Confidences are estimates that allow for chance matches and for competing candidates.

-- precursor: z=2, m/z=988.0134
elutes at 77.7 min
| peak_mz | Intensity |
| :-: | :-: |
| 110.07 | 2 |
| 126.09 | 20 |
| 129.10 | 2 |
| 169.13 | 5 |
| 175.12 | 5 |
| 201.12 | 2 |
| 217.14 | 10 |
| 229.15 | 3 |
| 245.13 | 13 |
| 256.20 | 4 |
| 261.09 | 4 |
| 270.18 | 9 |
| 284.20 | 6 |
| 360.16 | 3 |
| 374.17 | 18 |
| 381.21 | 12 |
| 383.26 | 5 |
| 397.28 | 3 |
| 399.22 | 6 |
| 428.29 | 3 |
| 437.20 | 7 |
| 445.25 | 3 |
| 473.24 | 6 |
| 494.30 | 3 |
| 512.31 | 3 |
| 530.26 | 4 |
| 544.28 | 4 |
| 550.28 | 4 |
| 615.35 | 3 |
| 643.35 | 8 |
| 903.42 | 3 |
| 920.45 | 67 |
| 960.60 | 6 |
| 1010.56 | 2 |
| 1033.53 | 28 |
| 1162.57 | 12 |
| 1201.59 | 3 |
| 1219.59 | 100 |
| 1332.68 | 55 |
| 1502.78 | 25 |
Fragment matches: 175.12 is y1 | 437.20 is y3 | 550.28 is y4 | 920.45 is y7 | 1033.53 is y8 | 1162.57 is y9 | 1219.59 is y10 | 1332.68 is y11 | 1502.78 is y12 | 245.13 is b2 | 374.17 is b3 | 473.24 is b4 | 643.35 is b5 | 903.42 is y7-NH3 | 1201.59 is y10-H2O | 217.14 is a2 | 445.25 is a4 | 615.35 is a5 | 256.20 is internal K(+42.01)L-CO | 261.09 is internal ME | 270.18 is internal VK(+42.01) | 284.20 is internal K(+42.01)L | 360.16 is internal MEV | 381.21 is internal EVK(+42.01)-H2O | 383.26 is internal VK(+42.01)L | 399.22 is internal EVK(+42.01) | 512.31 is internal EVK(+42.01)L | 530.26 is internal MEVK(+42.01) | 126.09 is imm(K(ac)-NH3)
Interpretation: LMEVK(+42.01)LGELPSWIMMR, 0.99
PTMs: acetylation on K5 | Error: -0.9 ppm | Matched intensity: 93% | Cleavages seen: 11 of 15 | Source protein: ATP synthase F(0) complex subunit f, mitochondrial (Atp5mf, P56135) | Order taken from the database: L1-M2, P10-W12

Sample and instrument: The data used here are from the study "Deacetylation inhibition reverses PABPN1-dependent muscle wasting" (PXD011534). The sample comes from Mus musculus. Experimental condition: genotype: PABPN1 knockdown (shRNA); extract: acetyl-lysine peptide enrichment. The peptides come from proteins digested with trypsin. MS/MS acquired on Q Exactive.